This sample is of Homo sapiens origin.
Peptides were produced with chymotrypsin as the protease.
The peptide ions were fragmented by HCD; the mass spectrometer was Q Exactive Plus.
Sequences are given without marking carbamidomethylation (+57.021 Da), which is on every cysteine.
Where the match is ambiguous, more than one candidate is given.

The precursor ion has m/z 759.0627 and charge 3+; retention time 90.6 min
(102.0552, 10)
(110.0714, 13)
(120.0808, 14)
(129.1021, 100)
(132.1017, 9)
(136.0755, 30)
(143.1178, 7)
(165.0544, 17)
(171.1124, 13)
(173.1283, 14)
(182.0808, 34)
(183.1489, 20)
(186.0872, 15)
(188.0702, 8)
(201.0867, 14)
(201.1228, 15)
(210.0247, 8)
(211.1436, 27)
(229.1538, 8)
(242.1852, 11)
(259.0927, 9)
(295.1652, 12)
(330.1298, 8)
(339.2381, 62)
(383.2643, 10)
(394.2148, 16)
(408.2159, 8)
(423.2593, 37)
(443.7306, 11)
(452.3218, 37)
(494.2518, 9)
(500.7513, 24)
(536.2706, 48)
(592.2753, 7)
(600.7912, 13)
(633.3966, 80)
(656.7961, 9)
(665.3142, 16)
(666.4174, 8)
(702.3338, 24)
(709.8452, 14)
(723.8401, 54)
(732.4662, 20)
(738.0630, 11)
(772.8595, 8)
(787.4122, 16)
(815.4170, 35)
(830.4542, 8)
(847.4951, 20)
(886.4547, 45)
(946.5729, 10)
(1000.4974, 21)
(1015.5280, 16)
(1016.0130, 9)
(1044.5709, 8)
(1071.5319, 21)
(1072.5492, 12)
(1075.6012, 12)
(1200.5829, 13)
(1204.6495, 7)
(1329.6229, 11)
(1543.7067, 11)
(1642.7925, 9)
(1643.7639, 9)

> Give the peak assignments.
- 182.0808: y1
- 295.1652: y2
- 423.2593: y3
- 633.3966: y5
- 732.4662: y6
- 847.4951: y7
- 1075.6012: y9
- 1204.6495: y10
- 171.1124: b2
- 702.3338: b7
- 815.4170: b8
- 408.2159: b8²⁺
- 886.4547: b9
- 443.7306: b9²⁺
- 1000.4974: b10
- 500.7513: b10²⁺
- 1071.5319: b11
- 536.2706: b11²⁺
- 1200.5829: b12
- 600.7912: b12²⁺
- 1329.6229: b13
- 665.3142: b13²⁺
- 1543.7067: b15
- 1642.7925: b16
- 592.2753: b12-NH3²⁺
- 656.7961: b13-NH3²⁺
- 143.1178: a2
- 183.1489: internal-PI-CO
- 186.0872: internal-AN
- 201.0867: internal-AE
- 211.1436: internal-PI
- 242.1852: internal-IK
- 259.0927: internal-EE
- 330.1298: internal-AEE
- 339.2381: internal-PIK
- 452.3218: internal-PIKL
- 102.0552: immonium E
- 136.0755: immonium Y

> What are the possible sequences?
VAARGSCIANAEEVDVPIKLY
Confidence in the match: near certain, 99%